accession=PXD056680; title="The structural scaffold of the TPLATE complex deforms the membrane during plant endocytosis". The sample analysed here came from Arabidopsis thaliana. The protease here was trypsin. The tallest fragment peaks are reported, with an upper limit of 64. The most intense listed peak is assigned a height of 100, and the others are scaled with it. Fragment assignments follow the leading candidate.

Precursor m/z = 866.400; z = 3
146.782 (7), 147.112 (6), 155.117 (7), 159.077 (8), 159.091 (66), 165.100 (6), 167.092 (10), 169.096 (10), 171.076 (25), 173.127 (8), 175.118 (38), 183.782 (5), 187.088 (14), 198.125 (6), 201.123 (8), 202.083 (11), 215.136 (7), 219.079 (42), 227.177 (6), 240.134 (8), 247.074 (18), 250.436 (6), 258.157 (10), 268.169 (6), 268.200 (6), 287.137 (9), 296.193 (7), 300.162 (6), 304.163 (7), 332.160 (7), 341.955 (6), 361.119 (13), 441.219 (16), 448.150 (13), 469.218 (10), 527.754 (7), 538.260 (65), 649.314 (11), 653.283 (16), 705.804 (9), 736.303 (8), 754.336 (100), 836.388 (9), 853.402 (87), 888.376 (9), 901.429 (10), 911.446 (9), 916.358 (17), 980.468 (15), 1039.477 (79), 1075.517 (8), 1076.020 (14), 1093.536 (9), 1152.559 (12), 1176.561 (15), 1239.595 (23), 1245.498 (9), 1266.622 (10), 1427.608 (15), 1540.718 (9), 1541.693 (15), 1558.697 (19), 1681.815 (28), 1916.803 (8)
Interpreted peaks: immonium W = 159.091; internal PA = 169.096; internal IS-28 = 173.127; y1 = 175.118; internal IS = 201.123; internal NS = 202.083; a2 = 219.079; b2 = 247.074; y2-17 = 287.137; y2 = 304.163; internal PAY = 332.160; b3 = 361.119; b4 = 448.150; internal PAYH = 469.218; y4 = 538.260; y5 = 653.283; y6 = 754.336; y7 = 853.402; y15-17^2 = 901.429; b8 = 916.358; y8 = 1039.477; y18^2 = 1075.517; y18^2 13C = 1076.020; y9 = 1152.559; y10 = 1239.595; b11 = 1245.498; b13-18 = 1427.608; b14 = 1558.697; y14 = 1681.815
Interpretation: DMNSPAYHPTMISLWVTDSFER - high, 99%
Calculated mass: 2596.1726 Da
Cleavages seen: 14 of 21